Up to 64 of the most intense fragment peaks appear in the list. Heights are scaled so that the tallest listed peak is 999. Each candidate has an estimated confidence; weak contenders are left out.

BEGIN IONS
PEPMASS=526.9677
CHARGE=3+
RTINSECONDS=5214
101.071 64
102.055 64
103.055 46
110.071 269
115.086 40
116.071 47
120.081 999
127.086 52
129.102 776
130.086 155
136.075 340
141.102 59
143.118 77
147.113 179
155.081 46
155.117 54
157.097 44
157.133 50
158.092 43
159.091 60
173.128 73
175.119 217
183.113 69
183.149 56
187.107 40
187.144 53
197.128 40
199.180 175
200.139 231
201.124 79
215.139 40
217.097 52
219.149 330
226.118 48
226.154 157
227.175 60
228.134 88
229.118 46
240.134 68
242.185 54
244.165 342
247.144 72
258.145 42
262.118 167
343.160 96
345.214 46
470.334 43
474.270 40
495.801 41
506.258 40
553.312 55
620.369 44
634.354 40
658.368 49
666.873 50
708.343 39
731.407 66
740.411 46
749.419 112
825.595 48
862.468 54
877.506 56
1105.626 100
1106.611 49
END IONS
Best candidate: VFNIDLKEKFTPK
Assignment confidence: 99%
Modifications: none; Calculated monoisotopic mass: 1577.8817 Da; Error: -0.3 ppm; Intensity explained: 55%; Backbone bonds with an ion: 10 of 12; Source protein: Gamma-interferon-inducible protein 16 (IFI16, Q16666); Position in protein: 615-627; Protein's organism: Homo sapiens; Precursor neutral mass: 1577.881 Da
Marked peaks:
102.055,imm E
120.081,imm F
129.102,y1-18
130.086,y1-17
147.113,y1
219.149,a2
226.154,y2-18
244.165,y2
247.144,b2
343.160,int NID
345.214,y3
474.270,b4
495.801,y8^2
506.258,int EKFT
553.312,y9^2
620.369,y5
658.368,y11-17^2
666.873,y11^2
731.407,y6-18
740.411,y12^2
749.419,y6
877.506,y7
1105.626,y9

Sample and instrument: Species sampled: Homo sapiens. Conditions of this sample: material: primary fibroblasts; treatment: untreated control; extract: nuclear protein fraction; method: LC-MS/MS Q Exactive, data-dependent, label-free. The peptides come from proteins digested with trypsin. Peptide fragmentation: HCD.